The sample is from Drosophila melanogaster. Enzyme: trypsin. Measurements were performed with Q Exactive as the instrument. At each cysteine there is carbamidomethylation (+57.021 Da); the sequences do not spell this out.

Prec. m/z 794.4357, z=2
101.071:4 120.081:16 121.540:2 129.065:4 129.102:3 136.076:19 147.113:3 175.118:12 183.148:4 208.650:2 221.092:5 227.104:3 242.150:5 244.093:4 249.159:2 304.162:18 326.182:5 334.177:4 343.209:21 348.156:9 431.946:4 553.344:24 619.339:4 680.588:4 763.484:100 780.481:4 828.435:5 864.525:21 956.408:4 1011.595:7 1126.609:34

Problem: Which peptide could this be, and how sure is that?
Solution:
1. YGIQDFTPLPIPAR | highly likely, 90%

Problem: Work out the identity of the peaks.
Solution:
m/z 175.118: y1
m/z 343.209: y3
m/z 553.344: y5
m/z 763.484: y7
m/z 864.525: y8
m/z 1011.595: y9
m/z 1126.609: y10
m/z 221.092: b2
m/z 334.177: b3
m/z 326.182: y3-NH3
m/z 619.339: y11-NH3++
m/z 242.150: int(IQ)
m/z 244.093: int(QD)
m/z 101.071: imm Q
m/z 120.081: imm F
m/z 136.076: imm Y

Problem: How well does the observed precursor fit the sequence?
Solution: Calculated m/z: 794.4301; error: +7.0 ppm.

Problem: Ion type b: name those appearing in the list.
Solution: b2 and b3.

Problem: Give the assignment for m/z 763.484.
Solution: m/z 763.484, ion y7, the last 7 residues (PLPIPAR), charge 1+.

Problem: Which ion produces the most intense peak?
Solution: m/z 763.484 is labelled y7, which refers to the last 7 residues (PLPIPAR), charge 1+.